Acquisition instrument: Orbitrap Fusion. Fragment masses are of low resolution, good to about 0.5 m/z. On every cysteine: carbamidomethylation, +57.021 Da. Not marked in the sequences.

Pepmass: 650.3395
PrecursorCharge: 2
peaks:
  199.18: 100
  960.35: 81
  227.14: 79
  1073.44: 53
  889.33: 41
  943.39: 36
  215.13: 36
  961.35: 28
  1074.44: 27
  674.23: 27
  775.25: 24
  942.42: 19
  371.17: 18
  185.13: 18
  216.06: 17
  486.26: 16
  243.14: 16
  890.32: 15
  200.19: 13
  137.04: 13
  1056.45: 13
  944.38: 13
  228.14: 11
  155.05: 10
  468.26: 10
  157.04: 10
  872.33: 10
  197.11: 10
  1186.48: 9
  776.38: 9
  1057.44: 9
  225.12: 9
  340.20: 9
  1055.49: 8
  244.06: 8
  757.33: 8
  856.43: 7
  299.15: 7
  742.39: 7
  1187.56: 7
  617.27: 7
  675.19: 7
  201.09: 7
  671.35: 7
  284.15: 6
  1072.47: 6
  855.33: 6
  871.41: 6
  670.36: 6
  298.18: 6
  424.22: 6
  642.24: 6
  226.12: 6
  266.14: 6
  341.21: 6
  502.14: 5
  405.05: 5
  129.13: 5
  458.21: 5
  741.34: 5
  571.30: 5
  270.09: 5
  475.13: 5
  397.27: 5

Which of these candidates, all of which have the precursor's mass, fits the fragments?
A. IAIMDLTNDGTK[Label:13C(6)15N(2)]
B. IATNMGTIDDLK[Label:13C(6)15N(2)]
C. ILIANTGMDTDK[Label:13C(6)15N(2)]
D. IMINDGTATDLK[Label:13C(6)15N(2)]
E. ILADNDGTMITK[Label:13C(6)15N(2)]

Pick C, ILIANTGMDTDK[Label:13C(6)15N(2)]. Matches (b and y ions) = 7 for A, 3 for B, 13 for C, 4 for D and 7 for E.

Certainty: high, 99%
Explained peaks: y1-H2O (137.04), y1 (155.05), a2 (199.18), b2 (227.14), y2 (270.09), b3 (340.20), y3 (371.17), y4-H2O (468.26), y4 (486.26), y5 (617.27), y6 (674.23), y6 isotope (675.19), y7-H2O (757.33), y7 (775.25), y7 isotope (776.38), y8-H2O (871.41), y8-NH3 (872.33), y8 (889.33), y8 isotope (890.32), y9-H2O (942.42), y9 (960.35), y9 isotope (961.35), y10-H2O (1055.49), y10-NH3 (1056.45), y10-NH3 isotope (1057.44), y10 (1073.44), y10 isotope (1074.44), y11 (1186.48), y11 isotope (1187.56)